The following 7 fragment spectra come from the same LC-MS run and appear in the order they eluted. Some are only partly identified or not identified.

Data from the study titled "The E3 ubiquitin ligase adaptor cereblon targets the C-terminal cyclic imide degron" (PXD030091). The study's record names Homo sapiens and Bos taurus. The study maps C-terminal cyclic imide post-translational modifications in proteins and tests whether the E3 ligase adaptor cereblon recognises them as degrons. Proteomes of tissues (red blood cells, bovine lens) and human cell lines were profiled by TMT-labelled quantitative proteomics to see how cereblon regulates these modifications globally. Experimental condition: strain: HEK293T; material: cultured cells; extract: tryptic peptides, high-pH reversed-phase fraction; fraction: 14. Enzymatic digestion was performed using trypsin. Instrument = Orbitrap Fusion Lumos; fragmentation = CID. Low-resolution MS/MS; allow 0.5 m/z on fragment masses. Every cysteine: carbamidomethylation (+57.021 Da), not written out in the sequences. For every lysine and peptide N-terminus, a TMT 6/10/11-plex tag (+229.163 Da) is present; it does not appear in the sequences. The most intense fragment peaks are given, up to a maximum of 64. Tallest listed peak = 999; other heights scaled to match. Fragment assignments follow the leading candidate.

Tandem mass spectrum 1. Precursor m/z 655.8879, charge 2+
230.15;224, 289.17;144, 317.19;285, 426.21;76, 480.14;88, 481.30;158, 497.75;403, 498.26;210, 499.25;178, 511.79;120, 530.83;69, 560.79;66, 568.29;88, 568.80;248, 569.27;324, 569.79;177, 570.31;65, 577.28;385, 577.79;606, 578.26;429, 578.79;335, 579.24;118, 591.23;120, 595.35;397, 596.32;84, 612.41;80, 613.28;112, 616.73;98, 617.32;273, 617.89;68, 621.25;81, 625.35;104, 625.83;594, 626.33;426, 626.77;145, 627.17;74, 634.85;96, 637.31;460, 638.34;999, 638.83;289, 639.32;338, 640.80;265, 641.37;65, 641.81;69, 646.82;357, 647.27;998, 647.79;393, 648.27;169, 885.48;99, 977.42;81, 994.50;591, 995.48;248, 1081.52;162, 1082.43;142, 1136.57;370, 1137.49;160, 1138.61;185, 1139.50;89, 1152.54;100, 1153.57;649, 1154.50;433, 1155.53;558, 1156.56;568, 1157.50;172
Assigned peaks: none made
Possible sequences: not identified

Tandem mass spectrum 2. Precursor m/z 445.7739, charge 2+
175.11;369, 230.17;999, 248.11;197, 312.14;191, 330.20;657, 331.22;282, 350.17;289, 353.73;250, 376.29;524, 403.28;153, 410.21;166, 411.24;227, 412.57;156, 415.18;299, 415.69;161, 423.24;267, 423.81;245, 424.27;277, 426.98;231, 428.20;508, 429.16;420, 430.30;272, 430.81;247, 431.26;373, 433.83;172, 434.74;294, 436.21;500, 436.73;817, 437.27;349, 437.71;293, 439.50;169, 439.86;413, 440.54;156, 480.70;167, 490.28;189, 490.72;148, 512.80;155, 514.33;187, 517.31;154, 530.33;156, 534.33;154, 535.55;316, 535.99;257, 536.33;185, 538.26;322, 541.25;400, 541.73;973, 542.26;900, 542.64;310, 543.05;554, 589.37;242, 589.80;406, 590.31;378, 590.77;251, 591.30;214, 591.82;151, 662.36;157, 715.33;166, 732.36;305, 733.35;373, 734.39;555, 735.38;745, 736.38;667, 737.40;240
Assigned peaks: none made
Possible sequences: none found

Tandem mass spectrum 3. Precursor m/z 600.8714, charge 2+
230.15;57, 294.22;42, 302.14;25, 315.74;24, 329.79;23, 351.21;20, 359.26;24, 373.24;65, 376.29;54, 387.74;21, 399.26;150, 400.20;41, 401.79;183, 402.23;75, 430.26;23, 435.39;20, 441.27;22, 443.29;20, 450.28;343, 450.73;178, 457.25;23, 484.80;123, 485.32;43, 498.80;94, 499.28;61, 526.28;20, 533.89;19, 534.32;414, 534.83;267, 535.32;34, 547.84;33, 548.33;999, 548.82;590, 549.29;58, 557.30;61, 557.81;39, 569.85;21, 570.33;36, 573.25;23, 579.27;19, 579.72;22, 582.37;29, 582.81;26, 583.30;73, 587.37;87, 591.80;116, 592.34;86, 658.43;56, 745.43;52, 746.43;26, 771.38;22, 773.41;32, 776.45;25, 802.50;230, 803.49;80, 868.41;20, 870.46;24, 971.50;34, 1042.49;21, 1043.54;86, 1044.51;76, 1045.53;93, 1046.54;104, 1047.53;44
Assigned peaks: none made
Possible sequences: not identified

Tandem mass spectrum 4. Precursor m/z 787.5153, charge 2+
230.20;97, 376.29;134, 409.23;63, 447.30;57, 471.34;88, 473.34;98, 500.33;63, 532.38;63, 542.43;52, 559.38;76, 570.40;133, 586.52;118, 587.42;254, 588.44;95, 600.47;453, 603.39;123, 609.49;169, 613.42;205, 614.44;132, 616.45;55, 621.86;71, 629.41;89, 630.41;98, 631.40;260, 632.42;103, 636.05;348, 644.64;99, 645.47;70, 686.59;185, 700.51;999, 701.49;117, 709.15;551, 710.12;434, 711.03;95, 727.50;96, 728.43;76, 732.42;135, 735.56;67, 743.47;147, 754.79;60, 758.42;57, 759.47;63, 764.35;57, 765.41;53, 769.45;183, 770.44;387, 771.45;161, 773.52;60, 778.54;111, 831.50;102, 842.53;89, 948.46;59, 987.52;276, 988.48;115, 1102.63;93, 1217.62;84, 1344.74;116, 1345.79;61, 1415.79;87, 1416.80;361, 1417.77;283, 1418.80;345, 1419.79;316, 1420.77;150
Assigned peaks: none made
Possible sequences: unknown

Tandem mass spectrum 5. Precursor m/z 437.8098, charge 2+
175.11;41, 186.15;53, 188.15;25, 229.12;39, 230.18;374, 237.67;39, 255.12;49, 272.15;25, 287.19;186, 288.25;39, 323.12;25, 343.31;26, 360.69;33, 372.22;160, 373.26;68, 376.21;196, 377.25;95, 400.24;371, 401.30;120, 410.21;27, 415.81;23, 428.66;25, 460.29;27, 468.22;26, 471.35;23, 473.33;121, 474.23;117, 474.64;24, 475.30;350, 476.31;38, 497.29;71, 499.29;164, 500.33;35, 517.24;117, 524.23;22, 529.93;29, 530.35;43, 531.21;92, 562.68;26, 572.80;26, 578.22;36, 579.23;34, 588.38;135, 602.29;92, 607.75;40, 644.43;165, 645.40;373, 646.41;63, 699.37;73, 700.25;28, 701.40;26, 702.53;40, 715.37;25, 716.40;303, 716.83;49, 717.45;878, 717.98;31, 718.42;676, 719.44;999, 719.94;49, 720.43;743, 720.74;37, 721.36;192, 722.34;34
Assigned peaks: none made
Possible sequences: no peptide assigned

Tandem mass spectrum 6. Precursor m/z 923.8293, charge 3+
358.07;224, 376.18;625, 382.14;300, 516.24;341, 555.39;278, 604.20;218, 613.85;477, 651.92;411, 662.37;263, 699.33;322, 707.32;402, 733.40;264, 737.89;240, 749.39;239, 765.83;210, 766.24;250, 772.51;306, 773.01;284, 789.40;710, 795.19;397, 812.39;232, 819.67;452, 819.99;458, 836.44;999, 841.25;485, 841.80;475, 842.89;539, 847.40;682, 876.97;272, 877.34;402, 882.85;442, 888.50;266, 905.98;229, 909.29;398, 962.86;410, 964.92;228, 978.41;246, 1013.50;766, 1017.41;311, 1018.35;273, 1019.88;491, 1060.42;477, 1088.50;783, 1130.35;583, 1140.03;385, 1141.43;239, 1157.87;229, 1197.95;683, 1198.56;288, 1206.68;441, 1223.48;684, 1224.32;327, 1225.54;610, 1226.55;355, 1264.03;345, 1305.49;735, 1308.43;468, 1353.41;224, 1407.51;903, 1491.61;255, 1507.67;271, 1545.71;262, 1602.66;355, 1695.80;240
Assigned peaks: {"y1": 376.18, "y4": 733.40, "y5": 847.40, "y7": 1017.41, "y8": 1088.50, "y9": 1225.54, "y21²⁺": 1206.68, "b1": 358.07, "b13²⁺": 773.01, "b14²⁺": 841.25, "b15²⁺": 877.34, "b20²⁺": 1140.03, "b21²⁺": 1197.95, "b3-NH3": 555.39, "b6-H2O": 812.39, "b12-H2O²⁺": 707.32, "y9 13C": 1226.55}
Possible sequences:
* QTIGNSCGTIGLIHAVANNQDK, probability 90%
PTMs: only the fixed ones | Calculated monoisotopic mass: 2768.4645 Da | Error: +0.6 ppm

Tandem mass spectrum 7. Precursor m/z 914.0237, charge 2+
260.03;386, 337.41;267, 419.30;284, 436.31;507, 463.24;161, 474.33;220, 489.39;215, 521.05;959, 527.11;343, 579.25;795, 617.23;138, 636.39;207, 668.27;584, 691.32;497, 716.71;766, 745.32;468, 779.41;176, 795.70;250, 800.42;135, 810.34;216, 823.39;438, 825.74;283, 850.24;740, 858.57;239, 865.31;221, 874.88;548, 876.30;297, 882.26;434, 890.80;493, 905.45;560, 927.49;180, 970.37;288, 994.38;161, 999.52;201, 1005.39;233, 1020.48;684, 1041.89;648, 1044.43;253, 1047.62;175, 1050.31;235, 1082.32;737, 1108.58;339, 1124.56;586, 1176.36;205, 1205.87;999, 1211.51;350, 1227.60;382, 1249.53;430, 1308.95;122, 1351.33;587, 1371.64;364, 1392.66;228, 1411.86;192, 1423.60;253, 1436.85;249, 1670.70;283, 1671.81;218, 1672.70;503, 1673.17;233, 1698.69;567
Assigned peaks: {"y2": 489.39, "y3": 617.23, "y4": 745.32, "y5": 858.57, "y6": 1005.39, "y10": 1411.86, "b3": 579.25, "b4": 636.39, "b8": 1082.32, "a11": 1423.60}
Possible sequences:
* SVYGGEFIQQLK, probability 90%
PTMs: only the fixed ones | Calculated monoisotopic mass: 1826.0344 Da | Error: -0.8 ppm